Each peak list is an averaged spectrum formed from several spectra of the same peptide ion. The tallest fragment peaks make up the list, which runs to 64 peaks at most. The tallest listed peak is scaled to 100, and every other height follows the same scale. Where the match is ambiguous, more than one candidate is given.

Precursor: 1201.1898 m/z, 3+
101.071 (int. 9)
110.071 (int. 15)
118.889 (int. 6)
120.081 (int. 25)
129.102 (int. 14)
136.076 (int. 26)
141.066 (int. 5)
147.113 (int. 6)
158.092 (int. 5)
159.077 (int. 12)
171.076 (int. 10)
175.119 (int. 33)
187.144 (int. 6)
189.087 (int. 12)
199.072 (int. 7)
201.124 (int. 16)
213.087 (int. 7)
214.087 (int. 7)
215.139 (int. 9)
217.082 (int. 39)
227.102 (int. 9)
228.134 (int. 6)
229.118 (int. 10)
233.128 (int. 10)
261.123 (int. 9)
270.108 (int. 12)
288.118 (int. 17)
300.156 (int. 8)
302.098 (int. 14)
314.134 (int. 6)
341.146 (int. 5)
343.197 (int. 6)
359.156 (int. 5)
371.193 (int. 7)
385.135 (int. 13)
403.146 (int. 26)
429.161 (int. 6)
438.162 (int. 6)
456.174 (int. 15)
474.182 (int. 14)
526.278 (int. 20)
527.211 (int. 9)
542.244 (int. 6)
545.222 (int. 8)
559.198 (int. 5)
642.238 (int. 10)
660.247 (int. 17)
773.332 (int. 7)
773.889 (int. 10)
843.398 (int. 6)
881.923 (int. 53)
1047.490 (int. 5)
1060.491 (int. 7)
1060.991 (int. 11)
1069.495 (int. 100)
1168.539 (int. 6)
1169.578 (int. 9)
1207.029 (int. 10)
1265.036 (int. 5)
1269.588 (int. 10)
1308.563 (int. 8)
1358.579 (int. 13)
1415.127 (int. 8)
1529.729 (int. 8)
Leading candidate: TDADAADLITSDC[Carbamidomethyl]DPYDSEFITGERTSEGFFR (0.90)
Modifications: carbamidomethylation on C13
Calculated mass: 3600.5475 Da
Explained intensity: 81%
Bond coverage: 15 of 31
From protein: Isocitrate lyase (aceA, P0A9G6)
Species: Escherichia coli
Residues the ladder does not order: T1-D2, T10-D12, C13-D14, P15-D17, S18-E19, F20-R25, T26-E28, G29-F31
Fragment matches:
175.119,y1
526.278,y4
843.398,y7
773.889,y13(2+)
881.923,y15(2+)
1069.495,y18(2+)
1207.029,y20(2+)
1358.579,y23(2+)
1415.127,y24(2+)
217.082,b2
288.118,b3
403.146,b4
474.182,b5
545.222,b6
660.247,b7
773.332,b8
158.092,y1-NH3
1168.539,y10-NH3
1269.588,y11-NH3
1529.729,y13-NH3
1060.491,y18-H2O(2+)
1060.991,y18-NH3(2+)
199.072,b2-H2O
270.108,b3-H2O
385.135,b4-H2O
456.174,b5-H2O
527.211,b6-H2O
642.238,b7-H2O
189.087,a2
141.066,internal TG-H2O
159.077,internal TG
187.144,internal IT-CO
201.124,internal DL-CO
213.087,internal DP
215.139,internal IT
229.118,internal DL
233.128,internal PY-CO
261.123,internal PY
300.156,internal ADL
302.098,internal DAD
371.193,internal AADL
120.081,F immonium
136.076,Y immonium

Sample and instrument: Biological source: Escherichia coli. The data were collected using HCD fragmentation.